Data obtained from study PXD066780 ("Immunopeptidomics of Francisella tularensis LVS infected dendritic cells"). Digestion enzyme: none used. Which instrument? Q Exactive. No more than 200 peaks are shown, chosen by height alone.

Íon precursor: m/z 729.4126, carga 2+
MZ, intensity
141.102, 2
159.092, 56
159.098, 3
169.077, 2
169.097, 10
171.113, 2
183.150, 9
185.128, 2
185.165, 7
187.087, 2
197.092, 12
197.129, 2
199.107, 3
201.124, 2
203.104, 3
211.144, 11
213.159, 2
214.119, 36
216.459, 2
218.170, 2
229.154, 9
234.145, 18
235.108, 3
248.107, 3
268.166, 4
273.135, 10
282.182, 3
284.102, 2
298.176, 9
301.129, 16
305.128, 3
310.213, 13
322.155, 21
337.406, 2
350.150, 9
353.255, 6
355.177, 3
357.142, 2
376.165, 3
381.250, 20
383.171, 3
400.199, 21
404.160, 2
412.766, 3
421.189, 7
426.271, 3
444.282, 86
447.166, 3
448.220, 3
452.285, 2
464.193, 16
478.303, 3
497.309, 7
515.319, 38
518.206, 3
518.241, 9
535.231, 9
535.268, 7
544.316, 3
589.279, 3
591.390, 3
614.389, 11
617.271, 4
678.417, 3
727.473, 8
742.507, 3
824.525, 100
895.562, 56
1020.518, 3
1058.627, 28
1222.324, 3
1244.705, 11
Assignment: VNWYAPLVAPISK, almost certain
Chemical formula: C71H108N16O17
Matched intensity: 89%
Backbone bonds with an ion: 9 of 12
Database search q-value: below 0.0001
Source protein: N-acetylgalactosaminyltransferase 7 (Galnt7, Q80VA0)
Protein's organism: Mus musculus
Observed mass: 1456.811 Da
Residues whose order the peaks leave open: V1-N2, P10-I11, S12-K13
Fragment assignments:
int AP-28: 141.102
immonium W: 159.092
int AP: 169.097
int VA: 171.113
int PL-28: 183.150
int LV-28: 185.165
b2-17: 197.092
int IS: 201.124
int PL: 211.144
int LV: 213.159
b2: 214.119
y2: 234.145
int YA: 235.108
int VAP: 268.166
int NW-28: 273.135
int APL: 282.182
int PIS: 298.176
int NW: 301.129
int PLV: 310.213
int WY-28: 322.155
int WY: 350.150
int APLV: 381.250
b3-17: 383.171
b3: 400.199
y8(2+): 412.766
int WYA: 421.189
y4-18: 426.271
y4: 444.282
int NWY: 464.193
int PLVAP: 478.303
y5-18: 497.309
y5: 515.319
int WYAP: 518.241
int NWYA: 535.231
int PLVAPI: 591.390
y6: 614.389
b5-17: 617.271
y7: 727.473
y8: 824.525
y9: 895.562
y10: 1058.627
y11: 1244.705